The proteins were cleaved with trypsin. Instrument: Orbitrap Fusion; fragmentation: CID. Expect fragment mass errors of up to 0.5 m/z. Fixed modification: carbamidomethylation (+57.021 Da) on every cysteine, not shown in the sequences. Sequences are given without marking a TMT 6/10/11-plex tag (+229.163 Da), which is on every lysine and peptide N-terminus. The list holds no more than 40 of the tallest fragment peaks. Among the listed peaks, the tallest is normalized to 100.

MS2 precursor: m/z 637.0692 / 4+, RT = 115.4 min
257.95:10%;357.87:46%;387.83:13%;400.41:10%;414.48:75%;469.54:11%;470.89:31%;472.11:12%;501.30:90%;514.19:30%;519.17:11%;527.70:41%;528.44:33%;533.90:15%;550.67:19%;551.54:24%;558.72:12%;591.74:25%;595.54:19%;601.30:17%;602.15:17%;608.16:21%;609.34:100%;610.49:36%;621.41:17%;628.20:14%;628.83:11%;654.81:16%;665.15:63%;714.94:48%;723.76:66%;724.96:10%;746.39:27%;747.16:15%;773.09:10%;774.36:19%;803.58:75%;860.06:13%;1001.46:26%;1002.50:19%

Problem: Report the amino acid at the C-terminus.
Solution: R = arginine.

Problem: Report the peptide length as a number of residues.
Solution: 19 residues long.

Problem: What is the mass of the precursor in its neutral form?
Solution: The neutral mass is 2544.248 Da, from (m/z − 1.00728) × 4.

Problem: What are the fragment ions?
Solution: 1001.46 [y8], 501.30 [y8++], 550.67 [y9++ +V], 608.16 [y10++ +D], 665.15 [y11++ +I], 746.39 [y12++ +Y], 803.58 [y13++ +N], 860.06 [y14++ +L], 514.19 [b2 +FH], 257.95 [b2++], 357.87 [b4++ +AE], 414.48 [b5++ +L], 470.89 [b6++ +L], 527.70 [b7++ +N], 609.34 [b8++ +Y], 773.09 [b11++ +IDV], 723.76 [b10++ or y18+++], 1002.50 [y8 iso1]

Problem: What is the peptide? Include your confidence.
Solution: {"FHAELLNYIDVPCM[Oxidation]DLHGR": 0.99}

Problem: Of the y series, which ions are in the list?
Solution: y8, y9, y10, y11, y12, y13 and y14.

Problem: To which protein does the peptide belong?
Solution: ATP-dependent RNA helicase (PAPYR_11923, A0ABQ8U2U5), residues 92 to 110.

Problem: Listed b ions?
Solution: b2, b4, b5, b6, b7, b8 and b11.

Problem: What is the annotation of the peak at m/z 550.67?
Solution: At m/z 550.67 the ion is y9++, which denotes the last 9 residues (VPCMDLHGR), charge 2+.